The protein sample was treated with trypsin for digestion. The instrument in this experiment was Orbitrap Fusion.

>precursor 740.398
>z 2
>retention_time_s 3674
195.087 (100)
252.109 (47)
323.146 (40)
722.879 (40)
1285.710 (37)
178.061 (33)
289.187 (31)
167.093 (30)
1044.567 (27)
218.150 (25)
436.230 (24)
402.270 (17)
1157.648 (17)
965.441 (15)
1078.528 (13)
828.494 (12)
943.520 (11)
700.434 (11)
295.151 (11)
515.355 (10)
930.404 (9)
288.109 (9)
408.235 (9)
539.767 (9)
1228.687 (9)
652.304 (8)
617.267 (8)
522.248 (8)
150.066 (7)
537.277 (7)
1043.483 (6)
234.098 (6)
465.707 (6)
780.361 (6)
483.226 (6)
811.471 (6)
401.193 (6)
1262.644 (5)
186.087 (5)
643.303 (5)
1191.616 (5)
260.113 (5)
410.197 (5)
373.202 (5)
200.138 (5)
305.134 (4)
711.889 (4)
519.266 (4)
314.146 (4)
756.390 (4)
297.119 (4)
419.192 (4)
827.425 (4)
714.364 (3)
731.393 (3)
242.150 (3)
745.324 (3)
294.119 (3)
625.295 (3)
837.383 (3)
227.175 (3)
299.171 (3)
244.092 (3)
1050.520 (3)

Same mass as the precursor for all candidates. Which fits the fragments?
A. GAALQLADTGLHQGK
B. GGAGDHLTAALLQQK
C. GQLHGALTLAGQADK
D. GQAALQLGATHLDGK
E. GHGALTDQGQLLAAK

Candidate E: GHGALTDQGQLLAAK. Looking at matched b and y ions, we get 1 for A, 4 for B, 5 for C, 2 for D and 27 for E.

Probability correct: 0.99
Assigned peaks:
167.093: a2+
186.087: QG internal
195.087: b2+
200.138: y2-H2O+
218.150: y2+
227.175: LL internal
234.098: b3-H2O+
242.150: QL internal
244.092: DQ internal
252.109: b3+
289.187: y3+
295.151: a4+
299.171: GQL internal
305.134: b4-H2O+
314.146: QGQ internal
323.146: b4+
402.270: y4+
408.235: a5+
419.192: b9++
436.230: b5+
483.226: b10++
515.355: y5+
519.266: b6-H2O+
537.277: b6+
539.767: b11++
652.304: b7+
700.434: y7+
711.889: y14++
731.393: parent-H2O++
780.361: b8+
811.471: y8-NH3+
828.494: y8+
837.383: b9+
943.520: y9+
965.441: b10+
1044.567: y10+
1078.528: b11+
1157.648: y11+
1191.616: b12+
1228.687: y12+
1262.644: b13+
1285.710: y13+